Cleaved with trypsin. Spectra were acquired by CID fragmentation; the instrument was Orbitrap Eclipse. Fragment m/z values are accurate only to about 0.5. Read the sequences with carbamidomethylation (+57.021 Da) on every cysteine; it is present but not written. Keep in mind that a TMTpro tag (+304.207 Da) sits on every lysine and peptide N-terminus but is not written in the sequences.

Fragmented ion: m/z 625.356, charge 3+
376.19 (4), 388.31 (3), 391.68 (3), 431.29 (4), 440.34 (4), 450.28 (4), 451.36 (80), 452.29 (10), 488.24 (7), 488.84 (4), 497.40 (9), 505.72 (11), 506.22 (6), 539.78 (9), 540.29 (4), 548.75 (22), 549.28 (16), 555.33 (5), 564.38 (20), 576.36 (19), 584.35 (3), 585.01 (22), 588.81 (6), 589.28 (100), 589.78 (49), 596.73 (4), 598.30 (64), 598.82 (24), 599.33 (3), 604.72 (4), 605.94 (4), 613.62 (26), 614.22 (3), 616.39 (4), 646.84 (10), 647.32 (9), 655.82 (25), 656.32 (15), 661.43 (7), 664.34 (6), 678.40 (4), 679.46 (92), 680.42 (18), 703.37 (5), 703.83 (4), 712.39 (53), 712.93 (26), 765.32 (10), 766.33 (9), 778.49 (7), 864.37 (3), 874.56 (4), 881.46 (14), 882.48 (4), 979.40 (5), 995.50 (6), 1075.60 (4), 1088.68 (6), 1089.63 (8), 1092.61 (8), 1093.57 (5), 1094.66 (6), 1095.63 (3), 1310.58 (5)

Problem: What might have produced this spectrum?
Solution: YAGDGINTVDLK
Confidence: 99%
Runners-up: -

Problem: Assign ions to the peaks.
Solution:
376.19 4 ?
388.31 3 ?
391.68 3 ?
431.29 4 ?
440.34 4 ?
450.28 4 ?
451.36 80 y1
452.29 10 y1 isotope
488.24 7 ?
488.84 4 ?
497.40 9 y6++
505.72 11 ?
506.22 6 ?
539.78 9 b8-H2O++
540.29 4 ?
548.75 22 b8++
549.28 16 ?
555.33 5 ?
564.38 20 y2
576.36 19 ?
584.35 3 ?
585.01 22 ?
588.81 6 ?
589.28 100 b9-H2O++
589.78 49 ?
596.73 4 ?
598.30 64 b9++
598.82 24 ?
599.33 3 ?
604.72 4 ?
605.94 4 ?
613.62 26 ?
614.22 3 ?
616.39 4 ?
646.84 10 b10-H2O++
647.32 9 ?
655.82 25 b10++
656.32 15 ?
661.43 7 y3-H2O
664.34 6 ?
678.40 4 ?
679.46 92 y3
680.42 18 y3 isotope
703.37 5 ?
703.83 4 ?
712.39 53 b11++
712.93 26 ?
765.32 10 ?
766.33 9 ?
778.49 7 y4
864.37 3 ?
874.56 4 ?
881.46 14 b6
882.48 4 b6 isotope
979.40 5 ?
995.50 6 b7
1075.60 4 ?
1088.68 6 y7-H2O
1089.63 8 y7-NH3
1092.61 8 ?
1093.57 5 ?
1094.66 6 ?
1095.63 3 ?
1310.58 5 b10

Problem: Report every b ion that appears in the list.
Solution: b6, b7, b8, b9, b10 and b11.